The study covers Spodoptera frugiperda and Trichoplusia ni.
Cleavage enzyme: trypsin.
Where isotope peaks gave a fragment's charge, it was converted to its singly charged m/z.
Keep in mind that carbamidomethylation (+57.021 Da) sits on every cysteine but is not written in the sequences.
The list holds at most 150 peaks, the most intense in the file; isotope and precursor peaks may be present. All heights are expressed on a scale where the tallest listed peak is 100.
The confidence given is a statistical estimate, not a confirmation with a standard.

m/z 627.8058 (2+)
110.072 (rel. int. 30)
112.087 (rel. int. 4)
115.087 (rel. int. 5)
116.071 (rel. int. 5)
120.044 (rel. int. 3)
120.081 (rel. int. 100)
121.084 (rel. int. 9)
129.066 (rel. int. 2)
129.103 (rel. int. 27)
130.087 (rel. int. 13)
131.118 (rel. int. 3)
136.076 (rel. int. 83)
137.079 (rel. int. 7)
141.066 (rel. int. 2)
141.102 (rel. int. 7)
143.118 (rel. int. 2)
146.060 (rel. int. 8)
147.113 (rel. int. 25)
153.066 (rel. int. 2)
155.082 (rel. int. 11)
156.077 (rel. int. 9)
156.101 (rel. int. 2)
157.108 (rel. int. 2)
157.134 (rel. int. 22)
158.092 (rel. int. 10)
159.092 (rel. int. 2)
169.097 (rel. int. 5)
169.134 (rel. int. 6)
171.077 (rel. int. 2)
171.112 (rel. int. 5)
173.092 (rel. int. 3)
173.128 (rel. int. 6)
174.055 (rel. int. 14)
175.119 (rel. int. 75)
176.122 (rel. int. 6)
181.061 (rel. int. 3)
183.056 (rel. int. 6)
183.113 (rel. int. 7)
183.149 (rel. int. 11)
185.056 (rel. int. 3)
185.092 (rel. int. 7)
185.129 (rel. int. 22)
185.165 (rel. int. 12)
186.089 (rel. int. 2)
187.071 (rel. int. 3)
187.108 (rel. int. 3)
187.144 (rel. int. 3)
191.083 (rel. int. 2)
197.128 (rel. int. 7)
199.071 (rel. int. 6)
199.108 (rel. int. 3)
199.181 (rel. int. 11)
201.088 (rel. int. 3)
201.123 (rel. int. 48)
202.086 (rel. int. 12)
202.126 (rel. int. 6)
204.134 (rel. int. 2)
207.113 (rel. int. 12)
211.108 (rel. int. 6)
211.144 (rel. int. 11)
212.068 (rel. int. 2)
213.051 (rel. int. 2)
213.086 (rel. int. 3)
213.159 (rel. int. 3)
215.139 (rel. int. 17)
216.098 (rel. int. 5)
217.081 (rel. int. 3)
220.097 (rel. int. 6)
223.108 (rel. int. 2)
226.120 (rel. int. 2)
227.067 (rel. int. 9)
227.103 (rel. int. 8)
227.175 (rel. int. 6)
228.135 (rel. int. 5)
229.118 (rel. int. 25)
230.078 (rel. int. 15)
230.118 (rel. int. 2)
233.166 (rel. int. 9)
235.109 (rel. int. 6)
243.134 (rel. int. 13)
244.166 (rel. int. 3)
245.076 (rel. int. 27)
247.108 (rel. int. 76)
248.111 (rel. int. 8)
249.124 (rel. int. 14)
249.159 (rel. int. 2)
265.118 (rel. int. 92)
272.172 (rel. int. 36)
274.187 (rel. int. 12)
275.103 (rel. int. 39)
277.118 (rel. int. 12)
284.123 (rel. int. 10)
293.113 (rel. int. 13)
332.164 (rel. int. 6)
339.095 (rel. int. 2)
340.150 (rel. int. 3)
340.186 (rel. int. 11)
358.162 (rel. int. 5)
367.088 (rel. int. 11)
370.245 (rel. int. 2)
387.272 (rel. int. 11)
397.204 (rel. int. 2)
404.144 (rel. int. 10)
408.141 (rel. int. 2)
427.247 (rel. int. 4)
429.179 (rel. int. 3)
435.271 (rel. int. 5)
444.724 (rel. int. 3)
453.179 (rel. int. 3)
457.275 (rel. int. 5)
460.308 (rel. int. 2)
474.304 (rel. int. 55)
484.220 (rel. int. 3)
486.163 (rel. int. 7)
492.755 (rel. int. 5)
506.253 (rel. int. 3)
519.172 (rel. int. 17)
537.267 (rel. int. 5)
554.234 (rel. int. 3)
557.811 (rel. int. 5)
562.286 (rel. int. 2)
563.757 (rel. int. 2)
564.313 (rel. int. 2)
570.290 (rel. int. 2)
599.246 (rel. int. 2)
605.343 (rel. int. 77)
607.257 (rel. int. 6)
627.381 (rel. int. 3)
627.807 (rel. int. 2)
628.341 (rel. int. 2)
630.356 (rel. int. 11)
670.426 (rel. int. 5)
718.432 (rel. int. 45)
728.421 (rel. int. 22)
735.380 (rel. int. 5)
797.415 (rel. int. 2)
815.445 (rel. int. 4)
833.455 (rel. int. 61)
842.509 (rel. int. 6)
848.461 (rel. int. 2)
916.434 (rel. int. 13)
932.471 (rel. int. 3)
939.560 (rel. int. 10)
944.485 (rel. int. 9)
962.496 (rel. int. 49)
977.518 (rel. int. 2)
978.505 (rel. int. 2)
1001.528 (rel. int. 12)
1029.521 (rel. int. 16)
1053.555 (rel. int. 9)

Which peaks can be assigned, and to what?
265.118 → a2
136.076 → imm. Y
605.343 → y5
175.119 → y1
833.455 → y7
474.304 → y4
962.496 → y8
201.123 → int. SL
718.432 → y6
275.103 → b2-H2O
245.076 → int. ED
229.118 → int. DL
519.172 → b4-H2O
293.113 → b2
274.187 → y2
185.165 → int. LV-CO
387.272 → y3
404.144 → b3-H2O
158.092 → y1-NH3
944.485 → y8-H2O
227.067 → int. ED-H2O
183.113 → int. SL-H2O
137.079 → imm. Y 13C
173.128 → int. SL-CO
202.126 → int. SL 13C
176.122 → y1 13C
332.164 → int. LMS
457.275 → y4-NH3
358.162 → int. EDL
815.445 → y7-H2O
112.087 → imm. R-NH3
217.081 → int. ED-CO
340.150 → int. EDL-H2O
213.159 → int. LV
627.807 → precursor++
408.141 → int. YED
370.245 → y3-NH3
157.108 → y1-H2O

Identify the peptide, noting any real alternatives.
#1 EYEDLMSLVR (99%)

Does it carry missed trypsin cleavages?
No, none.